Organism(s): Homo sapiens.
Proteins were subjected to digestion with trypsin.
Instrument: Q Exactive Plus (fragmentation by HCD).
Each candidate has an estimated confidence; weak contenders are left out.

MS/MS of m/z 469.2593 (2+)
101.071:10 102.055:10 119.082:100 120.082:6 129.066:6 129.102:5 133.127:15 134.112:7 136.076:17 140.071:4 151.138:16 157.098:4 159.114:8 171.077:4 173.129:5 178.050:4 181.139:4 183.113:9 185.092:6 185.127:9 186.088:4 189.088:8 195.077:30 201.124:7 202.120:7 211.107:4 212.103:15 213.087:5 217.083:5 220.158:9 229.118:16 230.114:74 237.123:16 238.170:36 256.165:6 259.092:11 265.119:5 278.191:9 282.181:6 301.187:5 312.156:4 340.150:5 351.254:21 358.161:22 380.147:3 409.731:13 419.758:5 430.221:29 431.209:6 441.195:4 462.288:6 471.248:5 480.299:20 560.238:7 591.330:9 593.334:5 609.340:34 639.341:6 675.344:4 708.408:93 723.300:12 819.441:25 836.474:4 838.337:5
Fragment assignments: 151.138 y1 +K(+4.03); 238.170 y2 +S; 351.254 y3 +L; 480.299 y4 +E; 609.340 y5 +E; 708.408 y6 +V; 836.474 y7 +Q; 230.114 b2 +TQ; 133.127 y1-H2O; 134.112 y1-NH3; 220.158 y2-H2O; 462.288 y4-H2O; 591.330 y5-H2O; 819.441 y7-NH3; 409.731 y7-H2O^2+; 212.103 b2-H2O; 213.087 b2-NH3; 312.156 b3-NH3; 441.195 b4-NH3; 202.120 a2; 301.187 a3; 173.129 internal LS-CO; 183.113 internal LS-H2O; 201.124 internal LS; 211.107 internal VE-H2O; 229.118 internal VE; 259.092 internal EE; 340.150 internal VEE-H2O; 358.161 internal VEE; 471.248 internal VEEL; 101.071 Q immonium; 102.055 E immonium
Candidates: {"TQVEELSK(+4.03)": "high, 99%"}
Calculated monoisotopic mass: 936.5066 Da
Error: -2.7 ppm
Matched intensity: 60%
Cleavages seen: 7 of 7
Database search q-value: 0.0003
Source protein: Angiogenic factor with G patch and FHA domains 1 (AGGF1, Q8N302)
Protein positions: 69-76
Organism: Homo sapiens
Measured neutral mass: 936.504 Da
Stretches of unproven order: none